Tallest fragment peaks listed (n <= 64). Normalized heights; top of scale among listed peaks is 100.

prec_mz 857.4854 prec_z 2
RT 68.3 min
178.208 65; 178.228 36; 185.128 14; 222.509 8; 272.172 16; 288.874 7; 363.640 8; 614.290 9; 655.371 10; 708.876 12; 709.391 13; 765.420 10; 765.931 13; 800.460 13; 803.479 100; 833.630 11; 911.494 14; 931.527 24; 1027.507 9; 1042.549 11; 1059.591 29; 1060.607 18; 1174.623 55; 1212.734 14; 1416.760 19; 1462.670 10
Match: ALLK(gg)DQQPGTFLLR
Confidence: 90%
Modified residues: a diglycine remnant of ubiquitin on K4
Formula: C77H128N22O22
Calculated mass: 1712.9574 Da
Mass error: -0.6 ppm
Bonds covered: 6 of 13
Precursor neutral mass: 1712.956 Da
Peak annotations: 185.13 = b2 | 614.29 = int(K(gg)DQQ) | 655.37 = b5 | 708.88 = y11++ | 765.42 = y12++ | 803.48 = y7 | 911.49 = b7 | 931.53 = y8 | 1042.55 = y9-NH3 | 1059.59 = y9 | 1174.62 = y10 | 1416.76 = y11

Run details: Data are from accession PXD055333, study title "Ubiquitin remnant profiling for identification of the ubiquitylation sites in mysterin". The material is from Homo sapiens. The sample: strain: HEK293T; material: cells; genotype: mysterin RING finger and RZ finger mutant (H4014N/H4509A) overexpression; extract: K-ε-GG ubiquitin remnant peptide enrichment. Digestion of the proteins employed trypsin. Instrument used: Orbitrap Fusion Lumos. Fragmentation used: HCD.